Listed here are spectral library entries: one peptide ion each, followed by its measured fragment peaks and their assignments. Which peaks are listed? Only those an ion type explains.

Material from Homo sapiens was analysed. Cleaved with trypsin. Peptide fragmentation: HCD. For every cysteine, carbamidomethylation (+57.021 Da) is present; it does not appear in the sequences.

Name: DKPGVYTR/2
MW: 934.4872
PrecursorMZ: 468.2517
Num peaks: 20
127.087 15 int(PG-CO)
136.076 25 immonium Y
155.082 68 int(PG)
175.119 70 y1
226.119 318 b2-H2O
226.155 20 int(KP)
227.102 17 b2-NH3
244.130 38 b2
254.150 56 int(PGV)
276.167 17 y2
346.691 176 y6²⁺
410.738 23 y7²⁺
417.213 18 int(PGVY)
422.204 25 y3-NH3
439.232 68 y3
459.245 19 precursor-H2O²⁺
538.300 62 y4
595.320 214 y5
675.350 46 y6-NH3
692.374 999 y6
Probability correct: 99%

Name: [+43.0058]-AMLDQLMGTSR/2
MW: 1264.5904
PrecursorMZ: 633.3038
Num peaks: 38
175.119 226 y1
201.124 87 int(LD-CO)
217.137 208 int(ML-CO)
218.096 136 a2
229.118 80 int(LD)
244.093 137 int(DQ)
244.140 55 y2-H2O
245.133 83 int(ML)
246.091 614 b2
262.151 85 y2
331.180 35 a3
345.188 212 y3-H2O
357.177 278 int(LDQ)
359.174 233 b3
360.159 178 int(MLD)
363.199 36 y3
402.209 120 y4-H2O
403.194 43 y4-NH3
420.220 501 y4
474.201 132 b4
488.216 76 int(MLDQ)
533.249 207 y5-H2O
534.236 53 y5-NH3
551.260 636 y5
602.260 50 b5
646.335 83 y6-H2O
664.344 410 y6
715.350 72 b6
774.394 151 y7-H2O
775.376 180 y7-NH3
792.403 515 y7
889.418 247 y8-H2O
890.405 91 y8-NH3
907.430 999 y8
1002.500 85 y9-H2O
1020.514 428 y9
1133.543 34 y10-H2O
1151.559 107 y10
Probability correct: 99%

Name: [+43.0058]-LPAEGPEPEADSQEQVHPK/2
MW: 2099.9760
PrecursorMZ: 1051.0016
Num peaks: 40
101.071 14 immonium Q
110.072 71 immonium H
127.087 12 int(GP-CO)
129.103 35 a1
141.103 47 int(PA-CO)
155.081 13 int(GP)
169.098 72 int(PA)
226.155 17 a2
227.104 75 int(PE)
235.120 15 int(HP)
244.166 157 y2
254.151 28 b2
284.124 39 int(EGP)
298.140 161 int(PAE)
325.187 14 b3
355.162 115 int(PAEG)
381.226 114 y3
480.295 10 y4
581.257 136 int(PAEGPE)
608.346 15 y5
682.826 118 y12²⁺
786.866 15 y14-H2O²⁺
795.879 63 y14²⁺
824.384 135 y15²⁺
879.895 15 y16-H2O²⁺
880.398 38 y16-NH3²⁺
888.911 76 y16²⁺
924.421 12 y17²⁺
952.490 87 y8
963.948 79 y18-H2O²⁺
972.950 999 y18²⁺
1042.482 36 precursor-NH3²⁺
1067.519 39 y9
1138.547 37 y10
1139.558 37 y10+i
1267.579 13 y11
1364.647 249 y12
1590.757 69 y14
1647.775 79 y15
1702.745 17 b16-H2O
Probability correct: 99%